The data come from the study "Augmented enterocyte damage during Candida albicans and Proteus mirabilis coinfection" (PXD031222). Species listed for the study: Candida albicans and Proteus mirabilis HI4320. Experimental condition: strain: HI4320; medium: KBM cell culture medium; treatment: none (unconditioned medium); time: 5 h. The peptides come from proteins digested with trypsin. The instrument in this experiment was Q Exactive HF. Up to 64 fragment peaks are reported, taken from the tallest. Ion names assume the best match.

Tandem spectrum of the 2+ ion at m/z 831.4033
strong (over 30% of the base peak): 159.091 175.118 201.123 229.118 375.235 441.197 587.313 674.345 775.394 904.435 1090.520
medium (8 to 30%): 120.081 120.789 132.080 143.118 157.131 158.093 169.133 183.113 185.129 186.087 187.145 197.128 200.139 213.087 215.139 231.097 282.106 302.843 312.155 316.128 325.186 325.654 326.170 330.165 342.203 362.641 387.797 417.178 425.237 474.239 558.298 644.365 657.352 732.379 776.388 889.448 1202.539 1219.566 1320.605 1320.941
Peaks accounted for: 775.39 = y7, 904.44 = y8, 1090.52 = y9, 375.24 = y3, 229.12 = b2, 175.12 = y1, 587.31 = y5, 674.35 = y6, 159.09 = Imm-W, 201.12 = a2, 1219.57 = y10, 213.09 = internal-PD, 312.16 = internal-DLT-H2O, 231.10 = internal-TE, 1320.61 = y11, 342.20 = b3, 330.17 = internal-DLT, 197.13 = internal-LT-H2O, 316.13 = internal-EW, 425.24 = b4-H2O, 1202.54 = y10-NH3, 158.09 = y1-NH3, 417.18 = internal-TEW, 187.15 = internal-LT-CO, 215.14 = internal-LT
Possible peptides:
1. IDLTEWETSPDSLR 99%
Mods: none
Theoretical neutral mass: 1660.7944 Da
Intensity explained: 71%
Source protein: Nucleoid-associated protein PMI0825 (PMI0825, B4ET92)
Location: 152-165
Neutral mass: 1660.792 Da
Stretches of unproven order: I1-D2, P10-D11, S12-L13